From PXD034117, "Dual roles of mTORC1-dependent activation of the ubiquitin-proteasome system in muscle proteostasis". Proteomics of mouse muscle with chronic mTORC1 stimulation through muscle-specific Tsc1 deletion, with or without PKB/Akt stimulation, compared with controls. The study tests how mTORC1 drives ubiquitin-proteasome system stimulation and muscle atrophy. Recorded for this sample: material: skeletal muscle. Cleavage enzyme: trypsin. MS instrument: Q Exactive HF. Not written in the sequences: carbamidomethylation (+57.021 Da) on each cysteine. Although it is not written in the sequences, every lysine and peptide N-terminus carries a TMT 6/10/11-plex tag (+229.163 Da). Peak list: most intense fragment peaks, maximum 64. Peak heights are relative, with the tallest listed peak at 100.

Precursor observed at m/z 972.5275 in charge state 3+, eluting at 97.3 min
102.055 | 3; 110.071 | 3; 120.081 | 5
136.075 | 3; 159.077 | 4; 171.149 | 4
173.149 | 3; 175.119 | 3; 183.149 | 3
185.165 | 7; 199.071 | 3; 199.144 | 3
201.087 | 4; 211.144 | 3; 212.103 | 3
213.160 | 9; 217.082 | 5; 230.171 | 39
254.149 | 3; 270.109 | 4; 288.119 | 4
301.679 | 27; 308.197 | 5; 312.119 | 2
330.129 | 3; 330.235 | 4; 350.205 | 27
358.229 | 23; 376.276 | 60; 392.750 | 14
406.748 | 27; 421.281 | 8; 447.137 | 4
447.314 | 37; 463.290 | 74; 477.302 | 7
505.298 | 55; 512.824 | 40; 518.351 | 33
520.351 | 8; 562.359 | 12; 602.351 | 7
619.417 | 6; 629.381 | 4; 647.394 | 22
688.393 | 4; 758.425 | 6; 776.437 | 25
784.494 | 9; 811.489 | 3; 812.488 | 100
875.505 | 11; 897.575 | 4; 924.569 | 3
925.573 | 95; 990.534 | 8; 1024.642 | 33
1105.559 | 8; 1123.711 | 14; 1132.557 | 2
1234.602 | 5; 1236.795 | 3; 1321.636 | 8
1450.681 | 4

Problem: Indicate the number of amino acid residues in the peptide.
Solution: Length: 23 residues.

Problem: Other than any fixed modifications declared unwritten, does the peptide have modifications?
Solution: No modification to report.

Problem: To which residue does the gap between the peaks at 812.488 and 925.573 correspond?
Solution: It works out to 113.085, which fits leucine or isoleucine (L/I) (residue mass 113.084).

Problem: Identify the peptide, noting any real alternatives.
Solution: QFPPILVVLASAESEDDVEEAAK
Probability: 99%
Close rivals: none close

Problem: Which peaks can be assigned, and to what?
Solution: [(812.488, "b5"), (925.573, "b6"), (376.276, "y1"), (505.298, "b2"), (230.171, "cleaved tag"), (447.314, "y2"), (1024.642, "b7"), (518.351, "y3"), (776.437, "y5"), (358.229, "b1"), (647.394, "y4"), (1123.711, "b8"), (875.505, "y6"), (784.494, "a5"), (213.160, "int(LV)"), (1105.559, "y8"), (1321.636, "y10"), (520.351, "int(PPILV)"), (990.534, "y7"), (421.281, "int(PPIL)"), (602.351, "b3"), (185.165, "int(LV-CO)"), (477.302, "a2"), (758.425, "y5-H2O"), (619.417, "int(PPILVV)"), (1234.602, "y9"), (217.082, "int(ES)"), (120.081, "imm(F)"), (308.197, "int(PPI)"), (1450.681, "y11"), (159.077, "int(AS)"), (447.137, "int(SEDD)"), (897.575, "a6"), (629.381, "y4-H2O"), (288.119, "int(SAE)"), (270.109, "int(SAE-H2O)"), (330.235, "a1"), (201.087, "int(AE)"), (171.149, "int(VV-CO)"), (199.071, "int(ES-H2O)"), (1236.795, "b9"), (102.055, "imm(E)"), (199.144, "int(VV)"), (330.129, "int(DDV)"), (183.149, "int(PI-CO)"), (211.144, "int(PI)")]